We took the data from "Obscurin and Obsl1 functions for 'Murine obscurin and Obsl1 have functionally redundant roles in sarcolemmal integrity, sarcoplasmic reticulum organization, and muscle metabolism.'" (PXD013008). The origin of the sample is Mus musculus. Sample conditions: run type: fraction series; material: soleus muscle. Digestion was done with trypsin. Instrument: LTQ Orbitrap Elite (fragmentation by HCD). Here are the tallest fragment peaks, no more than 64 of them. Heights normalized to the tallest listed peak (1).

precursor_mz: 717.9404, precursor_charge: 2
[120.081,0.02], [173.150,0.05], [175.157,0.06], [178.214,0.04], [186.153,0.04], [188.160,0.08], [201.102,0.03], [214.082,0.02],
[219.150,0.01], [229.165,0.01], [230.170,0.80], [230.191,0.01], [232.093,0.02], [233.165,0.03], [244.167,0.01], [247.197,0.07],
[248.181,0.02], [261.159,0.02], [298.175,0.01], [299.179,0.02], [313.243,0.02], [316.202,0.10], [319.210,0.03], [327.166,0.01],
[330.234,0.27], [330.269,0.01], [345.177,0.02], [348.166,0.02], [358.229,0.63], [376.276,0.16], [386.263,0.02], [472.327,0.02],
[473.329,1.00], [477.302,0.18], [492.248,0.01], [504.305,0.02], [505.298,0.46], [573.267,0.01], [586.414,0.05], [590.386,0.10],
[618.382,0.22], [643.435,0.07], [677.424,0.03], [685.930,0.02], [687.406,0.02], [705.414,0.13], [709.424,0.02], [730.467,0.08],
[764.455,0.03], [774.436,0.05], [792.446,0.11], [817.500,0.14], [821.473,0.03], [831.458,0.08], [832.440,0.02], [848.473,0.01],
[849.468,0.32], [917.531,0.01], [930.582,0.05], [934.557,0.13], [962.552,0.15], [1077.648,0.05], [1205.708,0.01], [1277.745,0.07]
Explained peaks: 120.081 (immonium F) | 214.082 (internal SSG-18) | 230.170 (cleaved tag) | 232.093 (internal SSG) | 233.165 (internal FI-28) | 261.159 (internal FI) | 330.234 (a1) | 345.177 (internal ISSG) | 358.229 (b1) | 376.276 (y1) | 473.329 (y2) | 477.302 (a2) | 505.298 (b2) | 586.414 (y3) | 590.386 (a3) | 618.382 (b3) | 643.435 (y4) | 687.406 (b4-18) | 705.414 (b4) | 709.424 (prec-17^2) | 730.467 (y5) | 764.455 (a5) | 774.436 (b5-18) | 792.446 (b5) | 817.500 (y6) | 821.473 (a6) | 831.458 (b6-18) | 832.440 (b6-17) | 849.468 (b6) | 930.582 (y7) | 934.557 (a7) | 962.552 (b7) | 1077.648 (y8)
Assignment: (tmt)-QFISSGLPK(tmt) (confident)
Modifications: a TMT 6/10/11-plex tag on the N-terminus and a TMT 6/10/11-plex tag on K9 | Precursor mass error: +1.0 ppm | Share of listed intensity explained: 86% | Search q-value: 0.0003 | From protein: Aconitate hydratase, mitochondrial (Aco2, Q99KI0) | Protein positions: 109-117 | Termini: one end was not made by the enzyme | Order not shown by the fragments: none